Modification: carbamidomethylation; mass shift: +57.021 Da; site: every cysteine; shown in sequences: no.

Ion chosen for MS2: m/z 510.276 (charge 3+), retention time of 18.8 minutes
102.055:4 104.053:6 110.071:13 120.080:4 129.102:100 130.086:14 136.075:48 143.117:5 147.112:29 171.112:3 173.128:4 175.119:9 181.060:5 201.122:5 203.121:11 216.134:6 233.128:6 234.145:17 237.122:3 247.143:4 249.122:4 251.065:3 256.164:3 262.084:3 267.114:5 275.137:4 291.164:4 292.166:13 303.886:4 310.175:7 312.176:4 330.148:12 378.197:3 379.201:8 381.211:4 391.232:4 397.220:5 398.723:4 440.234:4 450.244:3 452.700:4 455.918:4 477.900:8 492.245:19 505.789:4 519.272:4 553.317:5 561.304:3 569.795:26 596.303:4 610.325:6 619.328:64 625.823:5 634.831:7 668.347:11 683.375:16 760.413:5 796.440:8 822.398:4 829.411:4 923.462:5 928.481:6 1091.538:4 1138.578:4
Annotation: 147.112 is y1, 310.175 is y2, 596.303 is y5, 519.272 is y9^2+, 1138.578 is y10, 569.795 is y10^2+, 619.328 is y11^2+, 683.375 is y12^2+, 455.918 is y12^3+, 292.166 is b2, 391.232 is b3, 610.325 is b11^2+, 129.102 is y1-H2O, 130.086 is y1-NH3, 275.137 is b2-NH3, 136.075 is Y immonium
What it could be:
1. YKVTGLRDGQTYK (prob. 99%)
PTMs: none
Formula: C68H109N19O21
Theoretical neutral mass: 1527.8045 Da
Backbone bonds with an ion: 7 of 12
Species: Homo sapiens
Precursor neutral mass: 1527.806 Da

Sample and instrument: Taxonomy: Homo sapiens. The sample: material: right atrium biopsy; clinical group: mitral valve regurgitation; fraction: 2. The digestion used trypsin. Tandem mass spectra were obtained on Q Exactive by means of HCD fragmentation.